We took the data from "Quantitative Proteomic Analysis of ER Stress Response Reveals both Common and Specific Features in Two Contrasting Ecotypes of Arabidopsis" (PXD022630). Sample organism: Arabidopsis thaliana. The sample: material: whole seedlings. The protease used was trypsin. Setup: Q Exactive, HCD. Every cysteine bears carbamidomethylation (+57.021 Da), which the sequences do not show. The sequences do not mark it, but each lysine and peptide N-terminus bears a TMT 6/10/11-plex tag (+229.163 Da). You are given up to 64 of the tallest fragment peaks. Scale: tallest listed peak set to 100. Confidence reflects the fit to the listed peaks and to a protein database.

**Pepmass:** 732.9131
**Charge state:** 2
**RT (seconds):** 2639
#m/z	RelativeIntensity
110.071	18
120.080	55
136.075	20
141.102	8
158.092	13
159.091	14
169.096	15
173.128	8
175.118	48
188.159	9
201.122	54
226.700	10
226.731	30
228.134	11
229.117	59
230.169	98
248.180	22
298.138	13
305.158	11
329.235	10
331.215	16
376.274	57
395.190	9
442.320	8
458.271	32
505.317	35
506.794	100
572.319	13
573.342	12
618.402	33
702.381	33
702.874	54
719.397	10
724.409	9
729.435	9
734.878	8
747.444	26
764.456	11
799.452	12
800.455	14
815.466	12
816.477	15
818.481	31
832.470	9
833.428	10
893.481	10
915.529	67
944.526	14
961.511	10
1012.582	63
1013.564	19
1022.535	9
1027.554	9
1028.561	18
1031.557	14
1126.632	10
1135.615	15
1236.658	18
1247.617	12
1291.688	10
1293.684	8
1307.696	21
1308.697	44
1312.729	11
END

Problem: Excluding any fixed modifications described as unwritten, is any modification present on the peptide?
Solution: The answer is no.

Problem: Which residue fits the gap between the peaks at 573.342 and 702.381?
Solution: Spacing 129.039 -> glutamate (E), residue mass 129.043.

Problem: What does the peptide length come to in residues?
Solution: 10 residues in total.

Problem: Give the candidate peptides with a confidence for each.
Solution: TLEELQSLFR
Confidence in the match: firm

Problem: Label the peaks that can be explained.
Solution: 120.08: imm. F, 158.09: y1-17, 175.12: y1, 230.17: intact tag, 305.16: y2-17, 331.22: b1, 573.34: b3, 702.38: b4, 724.41: precursor-17^2, 815.47: b5

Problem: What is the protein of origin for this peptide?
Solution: Sugar transporter ERD6-like 6 (At1g75220, Q9FRL3), residues 478 to 487 (not unique: other genes encoding it, 1).

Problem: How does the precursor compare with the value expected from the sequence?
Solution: From the calculated m/z, 732.9166, an error of -4.8 ppm follows.

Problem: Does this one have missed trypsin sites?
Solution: The peptide contains none.

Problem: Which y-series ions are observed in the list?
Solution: y1.